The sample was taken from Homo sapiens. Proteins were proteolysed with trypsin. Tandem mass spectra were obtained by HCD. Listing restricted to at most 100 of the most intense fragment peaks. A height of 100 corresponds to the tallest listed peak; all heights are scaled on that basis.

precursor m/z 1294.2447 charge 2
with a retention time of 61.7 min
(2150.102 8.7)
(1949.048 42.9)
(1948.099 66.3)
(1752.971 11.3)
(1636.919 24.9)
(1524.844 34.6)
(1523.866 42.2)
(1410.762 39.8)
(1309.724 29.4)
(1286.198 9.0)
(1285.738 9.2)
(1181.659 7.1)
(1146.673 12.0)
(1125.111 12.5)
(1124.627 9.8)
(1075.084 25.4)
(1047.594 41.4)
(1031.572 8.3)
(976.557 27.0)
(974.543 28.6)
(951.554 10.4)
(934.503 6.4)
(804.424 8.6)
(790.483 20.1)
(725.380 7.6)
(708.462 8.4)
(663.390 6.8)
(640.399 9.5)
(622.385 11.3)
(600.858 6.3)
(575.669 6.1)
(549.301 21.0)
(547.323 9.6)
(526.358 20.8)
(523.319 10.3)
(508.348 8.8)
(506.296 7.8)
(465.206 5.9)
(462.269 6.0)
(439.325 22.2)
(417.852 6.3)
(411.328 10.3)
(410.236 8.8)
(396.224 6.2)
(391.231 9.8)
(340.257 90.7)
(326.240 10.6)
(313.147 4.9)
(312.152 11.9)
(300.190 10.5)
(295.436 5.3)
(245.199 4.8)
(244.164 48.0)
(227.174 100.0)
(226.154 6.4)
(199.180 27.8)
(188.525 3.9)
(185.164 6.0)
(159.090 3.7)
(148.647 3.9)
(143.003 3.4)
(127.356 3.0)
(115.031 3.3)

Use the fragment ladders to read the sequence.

Precursor record: m/z 1294.2447 | charge 2+ | neutral mass 2586.475 Da.

In the y series, reading runs from the C-terminus and begins at water plus a proton (19.018):
y2 244.164: +225.146 = maybe K + P; order not shown
y3 391.231: +147.067 = F
y4 462.269: +71.038 = A
y5 549.301: +87.032 = S
y7 790.483: +241.182 = maybe K + L/I; order not shown
y8 976.557: +186.074 = W
y9 1047.594: +71.037 = A
y10 1146.673: +99.079 = V
y11 1309.724: +163.051 = Y
y12 1410.762: +101.038 = T
From the last y ion to the intact peptide (MH+): 1176.72 = a stretch of undetermined residues

In the b series, reading runs from the N-terminus and begins at a proton (1.007):
b2 227.174: +226.167 = tentatively L/I + L/I
b3 340.257: +113.083 = L/I
b4 439.325: +99.068 = V
b5 526.358: +87.033 = S
b6 640.399: +114.041 = N
b? 951.554: +311.155 = a stretch of undetermined residues

Given the precursor mass, the b ion at 951.554 and the y ion at 1410.762 break bonds that are 226.17 apart: tentatively L/I + L/I

That gives <gap 226.167>LVSN<gap 311.155><gap 226.17>TYVAW<gap 241.182>SAF<gap 225.146>; these steps do not settle the rest. Read L as L or I.

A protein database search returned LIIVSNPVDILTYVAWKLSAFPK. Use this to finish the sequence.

The gap of 226.167 is LI, calculated 226.168.
The gap of 311.155 is PVD, calculated 311.148.
The gap of 226.17 is IL, calculated 226.168.
The gap of 241.182 is KL, calculated 241.179.
The gap of 225.146 is PK, calculated 225.148.
Its calculated mass is 2586.483 Da, and the precursor gives 2586.475.

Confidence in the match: 0.99
Matched peaks: immonium W at 159.09 | a2 at 199.18 | y2-H2O at 226.15 | b2 at 227.17 | y2 at 244.16 | internal IVS at 300.19 | internal PVD at 312.15 | internal IIV at 326.24 | b3 at 340.26 | y3 at 391.23 | a4 at 411.33 | b4 at 439.33 | y4 at 462.27 | b5-H2O at 508.35 | b5 at 526.36 | y5 at 549.30 | b6-H2O at 622.39 | b6 at 640.40 | y7 at 790.48 | b9 at 951.55 | y17(2+) at 974.54 | y8 at 976.56 | y18(2+) at 1031.57 | y9 at 1047.59 | y19(2+) at 1075.08 | y20(2+) at 1124.63 | y10 at 1146.67 | precursor-NH3(2+) at 1285.74 | y11 at 1309.72 | y12 at 1410.76 | y13 at 1523.87 | y17 at 1948.10